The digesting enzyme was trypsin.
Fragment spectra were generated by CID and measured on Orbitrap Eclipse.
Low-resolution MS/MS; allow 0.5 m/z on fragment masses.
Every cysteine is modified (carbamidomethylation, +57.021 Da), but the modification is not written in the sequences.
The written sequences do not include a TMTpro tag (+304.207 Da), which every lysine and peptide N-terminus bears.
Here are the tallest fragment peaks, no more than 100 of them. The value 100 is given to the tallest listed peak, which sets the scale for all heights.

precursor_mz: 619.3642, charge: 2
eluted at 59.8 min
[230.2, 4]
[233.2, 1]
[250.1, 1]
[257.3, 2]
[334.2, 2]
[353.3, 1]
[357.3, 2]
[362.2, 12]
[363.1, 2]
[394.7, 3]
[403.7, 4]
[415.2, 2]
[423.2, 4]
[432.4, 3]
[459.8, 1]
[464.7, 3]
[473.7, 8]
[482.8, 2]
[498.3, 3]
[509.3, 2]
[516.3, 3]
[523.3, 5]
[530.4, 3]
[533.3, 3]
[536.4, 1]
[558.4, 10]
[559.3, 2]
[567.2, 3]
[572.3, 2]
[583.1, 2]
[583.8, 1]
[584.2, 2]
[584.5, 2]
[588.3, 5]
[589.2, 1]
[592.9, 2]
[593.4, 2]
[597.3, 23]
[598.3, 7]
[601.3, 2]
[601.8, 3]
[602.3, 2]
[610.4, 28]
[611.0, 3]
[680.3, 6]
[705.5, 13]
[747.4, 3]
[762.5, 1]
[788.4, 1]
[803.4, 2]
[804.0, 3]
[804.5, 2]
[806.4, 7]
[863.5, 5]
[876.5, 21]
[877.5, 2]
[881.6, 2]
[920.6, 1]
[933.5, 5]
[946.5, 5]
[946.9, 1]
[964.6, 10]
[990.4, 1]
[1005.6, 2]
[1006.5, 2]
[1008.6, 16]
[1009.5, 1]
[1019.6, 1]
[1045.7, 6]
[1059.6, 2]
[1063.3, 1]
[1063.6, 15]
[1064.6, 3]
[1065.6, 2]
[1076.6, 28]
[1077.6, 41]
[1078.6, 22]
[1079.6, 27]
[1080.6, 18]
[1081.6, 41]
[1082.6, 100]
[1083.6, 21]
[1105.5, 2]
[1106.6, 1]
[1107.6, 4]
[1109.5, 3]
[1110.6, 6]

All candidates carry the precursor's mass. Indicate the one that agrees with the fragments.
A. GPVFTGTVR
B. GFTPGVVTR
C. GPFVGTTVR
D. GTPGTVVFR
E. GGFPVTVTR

A: GPVFTGTVR. Per candidate, the matched b and y ions number 11 for A, 6 for B, 8 for C, 3 for D and 5 for E.

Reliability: 0.99
Peak labels:
ion	m/z
b(1)+	362.2
b(1)+ isotope	363.1
y(5)-NH3+	516.3
a(3)+	530.4
y(5)+	533.3
b(3)+	558.4
b(3)+ isotope	559.3
p-H2O++	610.4
y(6)+	680.3
b(4)+	705.5
b(5)+	806.4
b(6)+	863.5
y(8)+	876.5
y(8)+ isotope	877.5
b(7)-H2O+	946.5
b(7)+	964.6
b(8)-H2O+	1045.7
b(8)+	1063.6
b(8)+ isotope	1064.6